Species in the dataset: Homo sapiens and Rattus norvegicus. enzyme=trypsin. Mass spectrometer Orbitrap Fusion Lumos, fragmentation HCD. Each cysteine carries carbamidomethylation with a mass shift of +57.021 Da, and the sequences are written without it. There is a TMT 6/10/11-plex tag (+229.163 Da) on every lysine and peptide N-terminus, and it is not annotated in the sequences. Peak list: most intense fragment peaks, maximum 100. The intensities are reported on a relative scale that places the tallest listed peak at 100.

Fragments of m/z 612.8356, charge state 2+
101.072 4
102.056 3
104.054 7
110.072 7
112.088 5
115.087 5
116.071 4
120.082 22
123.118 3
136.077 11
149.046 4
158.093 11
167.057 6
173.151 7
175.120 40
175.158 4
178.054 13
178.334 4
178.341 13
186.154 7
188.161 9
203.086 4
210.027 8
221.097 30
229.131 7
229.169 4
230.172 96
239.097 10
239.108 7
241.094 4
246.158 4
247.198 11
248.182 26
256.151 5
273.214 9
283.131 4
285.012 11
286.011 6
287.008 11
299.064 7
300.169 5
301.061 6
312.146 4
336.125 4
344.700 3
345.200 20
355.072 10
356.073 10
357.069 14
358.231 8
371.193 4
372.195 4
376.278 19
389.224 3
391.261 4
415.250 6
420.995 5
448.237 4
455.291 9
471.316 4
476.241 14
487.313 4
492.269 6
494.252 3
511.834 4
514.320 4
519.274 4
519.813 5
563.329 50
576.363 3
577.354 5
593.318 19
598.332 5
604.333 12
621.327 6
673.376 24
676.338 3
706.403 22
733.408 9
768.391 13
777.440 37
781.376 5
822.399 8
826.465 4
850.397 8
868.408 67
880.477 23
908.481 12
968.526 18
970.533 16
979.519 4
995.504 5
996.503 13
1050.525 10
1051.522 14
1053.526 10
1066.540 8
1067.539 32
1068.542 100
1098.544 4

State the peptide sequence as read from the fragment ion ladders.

With a charge of 2+, the precursor at m/z 612.8356 amounts to 1223.657 Da as a neutral molecule.

The y ladder begins at 19.018 (water plus a proton) and is read from the C-terminus:
y1 175.120: +156.102 = R
y2 246.158: +71.038 = A
y4 448.237: +202.079 = possibly A + M, or T + T
y5 519.274: +71.037 = A
y7 733.408: +214.134 = possibly L/I + T
y8 880.477: +147.069 = F
Remaining mass between the last y ion and MH+: 344.19 = D with the terminal +229.16

Take a proton (1.007) as the start and read the b series from the N-terminus:
b1 345.200: +344.193 = D with the terminal +229.16
b2 492.269: +147.069 = F
b3 593.318: +101.049 = T
b4 706.403: +113.085 = L/I
b5 777.440: +71.037 = A
b6 908.481: +131.041 = M
b7 979.519: +71.038 = A
Final b -> MH+ less water: 227.13 = possibly A + R, or L/I + N, or Q + V

DFTLAMAAR, calculated mass 1223.654 Da, is the peptide that was matched. Caveat: nothing in these steps tells L from I.

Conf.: almost certain
Fragment annotation:
- 104.054: imm. M
- 112.088: imm. R-NH3
- 120.082: imm. F
- 158.093: y1-NH3
- 175.120: y1
- 229.131: y2-NH3
- 230.172: intact tag
- 246.158: y2
- 300.169: y3-NH3
- 345.200: b1
- 448.237: y4
- 492.269: b2
- 519.274: y5
- 593.318: b3
- 706.403: b4
- 733.408: y7
- 777.440: b5
- 880.477: y8
- 908.481: b6
- 979.519: b7